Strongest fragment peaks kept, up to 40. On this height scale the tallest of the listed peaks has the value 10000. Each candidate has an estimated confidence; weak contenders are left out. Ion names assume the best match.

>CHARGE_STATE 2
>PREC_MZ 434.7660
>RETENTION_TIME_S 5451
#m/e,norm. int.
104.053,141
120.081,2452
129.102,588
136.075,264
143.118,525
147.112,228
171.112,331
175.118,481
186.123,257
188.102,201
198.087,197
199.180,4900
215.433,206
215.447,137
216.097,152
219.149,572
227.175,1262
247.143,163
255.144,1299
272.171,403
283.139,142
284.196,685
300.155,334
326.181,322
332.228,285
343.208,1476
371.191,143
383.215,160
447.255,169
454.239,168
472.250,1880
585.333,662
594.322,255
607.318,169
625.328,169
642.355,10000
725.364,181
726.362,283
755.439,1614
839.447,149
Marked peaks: y1 = 175.118, y2 = 272.171, y3 = 343.208, y4 = 472.250, y5 = 585.333, y6 = 642.355, y7 = 755.439, b2 = 227.175, b3 = 284.196, y2-NH3 = 255.144, y3-NH3 = 326.181, y4-H2O = 454.239, y6-NH3 = 625.328, a2 = 199.180, internal LG-CO = 143.118, internal LG = 171.112, internal GIE = 300.155, internal GIEA = 371.191
Likeliest peptide: LLGIEAPR
Confidence: 99%
PTMs: none; Calculated mass: 867.5178 Da; Precursor error: -0.4 ppm; Share of listed intensity explained: 78%; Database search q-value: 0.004; Neutral mass: 867.517 Da

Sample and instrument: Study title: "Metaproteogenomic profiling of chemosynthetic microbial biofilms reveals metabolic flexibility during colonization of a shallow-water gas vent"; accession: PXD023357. Conditions of this sample: organism: microbial mat metagenome (Epsilon- and Gammaproteobacteria); material: filamentous microbial biofilm; setting: shallow-water marine gas vent, about 3 m depth; extract: total protein, Laemmli buffer and urea, in-gel trypsin digest; method: label-free nanoLC-MS/MS, C18, Q Exactive HF, data-dependent acquisition. enzyme=trypsin.